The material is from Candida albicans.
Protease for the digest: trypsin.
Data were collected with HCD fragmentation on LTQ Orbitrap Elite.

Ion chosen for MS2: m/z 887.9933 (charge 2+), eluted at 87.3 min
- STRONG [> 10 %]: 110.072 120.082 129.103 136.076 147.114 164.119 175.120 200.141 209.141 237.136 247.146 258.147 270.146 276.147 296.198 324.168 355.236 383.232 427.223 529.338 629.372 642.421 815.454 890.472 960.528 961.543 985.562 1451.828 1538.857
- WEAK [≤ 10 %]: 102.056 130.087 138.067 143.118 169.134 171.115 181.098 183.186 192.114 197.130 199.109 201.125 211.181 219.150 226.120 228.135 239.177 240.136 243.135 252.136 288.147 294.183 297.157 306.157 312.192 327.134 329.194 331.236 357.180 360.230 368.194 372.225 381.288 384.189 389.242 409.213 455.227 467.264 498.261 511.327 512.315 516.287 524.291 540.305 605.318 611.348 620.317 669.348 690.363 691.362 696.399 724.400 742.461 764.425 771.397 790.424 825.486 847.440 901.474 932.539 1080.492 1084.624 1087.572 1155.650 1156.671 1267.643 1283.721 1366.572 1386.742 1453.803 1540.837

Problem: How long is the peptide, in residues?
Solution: The peptide has 18 residues.

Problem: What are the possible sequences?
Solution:
  HVSPAGAAVGLPLTDIEK	99%

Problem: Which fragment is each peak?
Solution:
b2 237.136
a2 209.141
Imm-H 110.072
y7 815.454
y16 1538.857
b11 960.528
b3 324.168
y1-H2O 129.103
y1 147.114
y15 1451.828
int PLTD 427.223
y9 985.562
y2-H2O 258.147
y1-NH3 130.087
b3-H2O 306.157
int AVG 228.135
b9 790.424
y3 389.242
int PAG 226.120
y5 605.318
b8 691.362
y10 1084.624
b10 847.440
int PLTDI 540.305
int PAGA 297.157
b7 620.317
y13 1283.721
y11 1155.650
int PAGAA 368.194
a11 932.539
Imm-E 102.056
int PAGAAV 467.264
int PLT-H2O 294.183
int PLT 312.192
b15 1386.742
int PLTDIE 669.348